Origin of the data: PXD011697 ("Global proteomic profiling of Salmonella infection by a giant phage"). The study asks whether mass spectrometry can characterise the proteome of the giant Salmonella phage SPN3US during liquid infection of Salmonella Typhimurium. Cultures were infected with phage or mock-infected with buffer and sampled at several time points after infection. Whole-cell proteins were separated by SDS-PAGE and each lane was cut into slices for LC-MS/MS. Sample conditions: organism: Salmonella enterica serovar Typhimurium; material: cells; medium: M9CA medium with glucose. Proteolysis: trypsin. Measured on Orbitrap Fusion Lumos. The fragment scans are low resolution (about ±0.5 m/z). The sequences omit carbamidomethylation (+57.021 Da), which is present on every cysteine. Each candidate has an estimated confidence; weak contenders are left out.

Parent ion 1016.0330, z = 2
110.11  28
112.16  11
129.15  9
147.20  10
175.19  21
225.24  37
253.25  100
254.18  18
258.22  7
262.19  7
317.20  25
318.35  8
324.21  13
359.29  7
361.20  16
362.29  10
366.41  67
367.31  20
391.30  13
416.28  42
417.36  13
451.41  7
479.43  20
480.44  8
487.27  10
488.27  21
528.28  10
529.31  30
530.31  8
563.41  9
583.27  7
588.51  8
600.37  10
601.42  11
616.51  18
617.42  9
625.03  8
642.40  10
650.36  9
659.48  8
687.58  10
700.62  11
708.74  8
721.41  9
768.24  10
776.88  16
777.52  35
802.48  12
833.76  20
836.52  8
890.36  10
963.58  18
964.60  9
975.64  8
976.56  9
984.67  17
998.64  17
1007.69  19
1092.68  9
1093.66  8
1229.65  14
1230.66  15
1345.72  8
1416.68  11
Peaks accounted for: 175.19 (y1 +R), 563.41 (y5), 650.36 (y6 +S), 721.41 (y7 +A), 963.58 (y9 +QN), 1092.68 (y10 +E), 1229.65 (y11 +H), 708.74 (y13++ +AD), 776.88 (y14++ +H), 833.76 (y15++ +L), 253.25 (b2 +(+26)-IL), 366.41 (b3 +I), 479.43 (b4 +L), 616.51 (b5 +H), 687.58 (b6 +A), 802.48 (b7 +D), 112.16 (a1), 225.24 (a2), 451.41 (a4), 588.51 (a5), 659.48 (a6), 110.11 (H immonium), 367.31 (b3 isotope), 480.44 (b4 isotope), 617.42 (b5 isotope), 964.60 (y9 isotope), 1093.66 (y10 isotope)
Best candidate: (+26)-ILILHADHEQNASTSTVR
Confidence: highly likely, 90%
Other candidates: none found
Precursor mass error: -1.5 ppm; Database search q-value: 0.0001; Precursor neutral mass: 2030.051 Da; Order taken from the database: I1-L2, Q10-N11, T14-V17